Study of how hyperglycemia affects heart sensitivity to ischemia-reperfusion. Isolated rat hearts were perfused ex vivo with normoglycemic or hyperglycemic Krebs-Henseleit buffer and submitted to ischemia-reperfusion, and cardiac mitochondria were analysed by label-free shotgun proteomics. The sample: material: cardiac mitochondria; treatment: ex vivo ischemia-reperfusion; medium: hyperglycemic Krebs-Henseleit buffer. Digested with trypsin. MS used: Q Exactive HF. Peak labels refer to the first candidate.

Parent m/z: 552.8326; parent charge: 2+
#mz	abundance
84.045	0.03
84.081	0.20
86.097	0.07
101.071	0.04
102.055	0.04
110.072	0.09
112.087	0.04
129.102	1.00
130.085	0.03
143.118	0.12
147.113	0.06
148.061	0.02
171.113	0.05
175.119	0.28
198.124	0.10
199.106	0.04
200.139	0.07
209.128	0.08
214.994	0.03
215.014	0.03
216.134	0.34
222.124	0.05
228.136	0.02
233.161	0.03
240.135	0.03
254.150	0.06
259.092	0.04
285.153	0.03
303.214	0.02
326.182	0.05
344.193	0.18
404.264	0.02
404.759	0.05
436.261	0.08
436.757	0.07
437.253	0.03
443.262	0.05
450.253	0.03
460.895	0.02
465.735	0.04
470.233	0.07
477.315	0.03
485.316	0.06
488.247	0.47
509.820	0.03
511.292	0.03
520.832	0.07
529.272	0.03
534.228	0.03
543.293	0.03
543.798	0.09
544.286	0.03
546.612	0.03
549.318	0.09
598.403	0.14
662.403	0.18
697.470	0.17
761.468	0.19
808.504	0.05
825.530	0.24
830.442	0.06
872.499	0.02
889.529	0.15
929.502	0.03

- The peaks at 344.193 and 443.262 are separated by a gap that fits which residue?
  The interval measures 99.069 and matches valine (V), residue mass 99.068.

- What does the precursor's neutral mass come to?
  1103.651 Da, from (m/z − 1.00728) × 2.

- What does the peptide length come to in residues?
  The peptide has 9 residues.

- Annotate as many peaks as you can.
  84.045 (immonium Q-NH3), 84.081 (immonium K-NH3), 86.097 (immonium L/I), 101.071 (immonium Q), 112.087 (immonium R-NH3), 175.119 (y1), 198.124 (b2-H2O), 199.106 (b2-NH3), 216.134 (b2), 303.214 (y2), 326.182 (b3-H2O), 344.193 (b3), 436.757 (y7-NH3(2+)), 443.262 (b4), 450.253 (y3), 485.316 (y4-CH4SO), 520.832 (prec-CH4SO(2+)), 549.318 (y4), 598.403 (y5-CH4SO), 662.403 (y5), 697.470 (y6-CH4SO), 761.468 (y6), 825.530 (y7-CH4SO), 872.499 (y7-NH3), 889.529 (y7)

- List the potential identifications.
  SKQVIVM(ox)KR [99%]

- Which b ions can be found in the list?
  b2, b3 and b4.